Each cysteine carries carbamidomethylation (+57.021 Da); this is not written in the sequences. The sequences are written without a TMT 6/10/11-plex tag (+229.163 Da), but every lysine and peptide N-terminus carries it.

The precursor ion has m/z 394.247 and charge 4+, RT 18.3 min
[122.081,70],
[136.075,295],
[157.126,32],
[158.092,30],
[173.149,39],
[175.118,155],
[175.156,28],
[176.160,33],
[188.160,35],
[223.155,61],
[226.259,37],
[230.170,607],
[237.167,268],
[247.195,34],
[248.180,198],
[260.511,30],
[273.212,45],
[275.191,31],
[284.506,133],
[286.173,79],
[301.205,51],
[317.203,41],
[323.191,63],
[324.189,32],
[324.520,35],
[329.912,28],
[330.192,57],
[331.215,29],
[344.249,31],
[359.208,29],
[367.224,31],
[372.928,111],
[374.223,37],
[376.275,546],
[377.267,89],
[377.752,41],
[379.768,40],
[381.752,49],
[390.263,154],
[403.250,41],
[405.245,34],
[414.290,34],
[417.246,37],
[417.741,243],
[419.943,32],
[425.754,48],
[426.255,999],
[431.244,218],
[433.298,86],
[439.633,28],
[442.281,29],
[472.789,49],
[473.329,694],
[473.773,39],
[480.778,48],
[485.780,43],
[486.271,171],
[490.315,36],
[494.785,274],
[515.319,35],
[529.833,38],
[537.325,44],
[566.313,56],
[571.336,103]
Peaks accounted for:
ion	m/z
y1 +K	376.275
y2 +P	473.329
y2++	237.167
b5++	426.255
b5+++	284.506
b6++ +H	494.785
b6+++	330.192
b5-H2O++	417.246
b5-NH3++	417.741
b6-H2O++	485.780
b6-NH3++	486.271
whole tag	230.170
Best hit: RRPPDHIPK (confidence 0.80)
Measured neutral mass: 1572.959 Da

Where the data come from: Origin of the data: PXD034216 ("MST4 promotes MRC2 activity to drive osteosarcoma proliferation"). This one is from Homo sapiens. Experimental condition: strain: SaOS-2; material: osteosarcoma cells; tmt mix: MST4 overexpression and empty vector control, three replicates each. Protein cleavage by trypsin. The measurements used Orbitrap Fusion as the mass spectrometer and HCD for fragmentation.